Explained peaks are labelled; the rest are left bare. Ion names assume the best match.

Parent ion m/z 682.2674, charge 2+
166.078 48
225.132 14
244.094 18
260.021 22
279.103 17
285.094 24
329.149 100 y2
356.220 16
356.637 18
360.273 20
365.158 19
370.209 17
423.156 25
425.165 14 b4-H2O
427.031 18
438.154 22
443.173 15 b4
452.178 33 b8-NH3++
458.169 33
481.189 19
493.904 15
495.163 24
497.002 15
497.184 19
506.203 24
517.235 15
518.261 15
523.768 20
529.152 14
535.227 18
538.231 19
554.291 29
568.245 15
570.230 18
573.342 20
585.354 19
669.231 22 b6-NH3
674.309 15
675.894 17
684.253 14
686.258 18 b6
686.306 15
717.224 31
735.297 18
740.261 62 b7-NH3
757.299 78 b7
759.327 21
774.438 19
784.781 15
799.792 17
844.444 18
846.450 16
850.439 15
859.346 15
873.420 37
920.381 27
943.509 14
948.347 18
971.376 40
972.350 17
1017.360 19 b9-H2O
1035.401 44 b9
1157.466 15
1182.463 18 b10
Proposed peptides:
#1 GTHM[+15.9949]ENAYDFY (prob. 98%)
Mods: oxidation on M4
Precursor error: +1.2 ppm
Bonds covered: 5 of 10
Source protein: Hydroxymethylglutaryl-CoA synthase, mitochondrial (Hmgcs2, P54869)
Species: Mus musculus
Neutral mass: 1362.520 Da
Residues whose order the peaks leave open: G1-M4, E5-N6, Y8-D9

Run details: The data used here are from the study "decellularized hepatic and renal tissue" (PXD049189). Species of origin: Mus musculus. The proteins were cleaved with trypsin. Spectra from impact II.